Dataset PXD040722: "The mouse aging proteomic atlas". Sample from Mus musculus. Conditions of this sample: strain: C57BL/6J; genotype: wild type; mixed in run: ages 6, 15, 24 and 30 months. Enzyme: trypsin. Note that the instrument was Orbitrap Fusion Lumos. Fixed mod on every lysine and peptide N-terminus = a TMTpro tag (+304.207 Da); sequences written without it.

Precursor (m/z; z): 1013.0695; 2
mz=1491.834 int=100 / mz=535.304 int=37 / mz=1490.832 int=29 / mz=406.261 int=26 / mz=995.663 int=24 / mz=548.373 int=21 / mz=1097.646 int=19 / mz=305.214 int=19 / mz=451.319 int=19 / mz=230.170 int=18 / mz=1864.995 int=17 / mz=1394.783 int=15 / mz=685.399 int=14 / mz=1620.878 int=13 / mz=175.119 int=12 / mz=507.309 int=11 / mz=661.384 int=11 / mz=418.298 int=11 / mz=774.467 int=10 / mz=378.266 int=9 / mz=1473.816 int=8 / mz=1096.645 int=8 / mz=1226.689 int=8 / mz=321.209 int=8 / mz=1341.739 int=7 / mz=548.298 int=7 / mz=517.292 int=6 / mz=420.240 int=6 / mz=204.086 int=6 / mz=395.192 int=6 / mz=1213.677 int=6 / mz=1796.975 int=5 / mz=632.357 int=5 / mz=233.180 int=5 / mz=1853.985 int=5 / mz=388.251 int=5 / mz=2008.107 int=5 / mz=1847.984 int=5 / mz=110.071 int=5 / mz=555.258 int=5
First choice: TEPPAEGLLQPVNLSR
Est. probability: 90%
Elemental formula: C83[13C]7H150N22[15N]2O28 | Calculated mass: 2024.1227 Da | Protein's organism: Mus musculus | Measured neutral mass: 2024.124 Da
Fragment annotation:
| m/z | ion |
|---|---|
| 175.119 | y1 |
| 305.214 | tag ion |
| 378.266 | a1 |
| 395.192 | int. EPPA |
| 406.261 | b1 |
| 507.309 | a2 |
| 517.292 | b2-H2O |
| 535.304 | b2 |
| 632.357 | b3 |
| 685.399 | y6 |
| 1096.645 | y10 |
| 1473.816 | y14-NH3 |
| 1490.832 | y14 |